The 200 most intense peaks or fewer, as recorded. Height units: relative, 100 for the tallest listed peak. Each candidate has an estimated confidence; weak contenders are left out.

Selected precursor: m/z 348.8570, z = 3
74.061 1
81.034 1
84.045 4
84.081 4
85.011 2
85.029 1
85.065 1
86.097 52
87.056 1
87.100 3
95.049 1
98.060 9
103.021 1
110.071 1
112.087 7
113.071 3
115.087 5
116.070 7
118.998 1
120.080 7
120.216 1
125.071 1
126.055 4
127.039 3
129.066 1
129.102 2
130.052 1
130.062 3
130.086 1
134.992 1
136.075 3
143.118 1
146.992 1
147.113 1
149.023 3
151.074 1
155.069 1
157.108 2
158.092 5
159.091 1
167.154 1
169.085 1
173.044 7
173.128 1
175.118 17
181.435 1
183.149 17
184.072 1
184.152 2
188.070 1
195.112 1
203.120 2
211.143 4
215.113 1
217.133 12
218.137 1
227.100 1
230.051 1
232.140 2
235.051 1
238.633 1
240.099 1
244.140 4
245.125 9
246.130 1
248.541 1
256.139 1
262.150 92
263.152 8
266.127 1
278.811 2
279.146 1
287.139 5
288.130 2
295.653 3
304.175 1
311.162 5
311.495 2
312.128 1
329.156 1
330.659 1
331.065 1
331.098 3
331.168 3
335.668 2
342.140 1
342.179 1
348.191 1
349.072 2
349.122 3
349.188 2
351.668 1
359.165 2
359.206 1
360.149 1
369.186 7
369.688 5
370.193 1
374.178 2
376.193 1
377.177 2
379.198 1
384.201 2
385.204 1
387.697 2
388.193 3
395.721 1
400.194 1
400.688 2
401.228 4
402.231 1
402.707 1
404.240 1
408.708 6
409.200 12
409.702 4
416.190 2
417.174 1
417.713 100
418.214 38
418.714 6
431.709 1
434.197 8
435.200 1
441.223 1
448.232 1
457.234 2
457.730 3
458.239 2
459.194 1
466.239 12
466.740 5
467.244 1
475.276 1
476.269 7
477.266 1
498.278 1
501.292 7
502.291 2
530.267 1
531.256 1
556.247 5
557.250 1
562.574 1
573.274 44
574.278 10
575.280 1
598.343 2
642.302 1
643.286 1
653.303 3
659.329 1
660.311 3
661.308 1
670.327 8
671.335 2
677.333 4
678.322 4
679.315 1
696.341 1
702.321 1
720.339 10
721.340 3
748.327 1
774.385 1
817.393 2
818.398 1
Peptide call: unassigned
Observed mass: 1043.549 Da

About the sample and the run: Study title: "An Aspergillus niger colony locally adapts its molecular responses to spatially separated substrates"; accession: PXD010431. The sample was sourced from Aspergillus niger. The study asks whether a single Aspergillus niger colony adapts its molecular responses locally when different parts of it grow on spatially separated carbon substrates (glucose, wheat bran, sugar beet pulp). Colony sections were profiled by transcriptomics, proteomics and metabolomics; this dataset holds a proteomics run. Experimental condition: extract: tryptic peptides. Peptides were produced with trypsin as the protease. Measured on Q Exactive.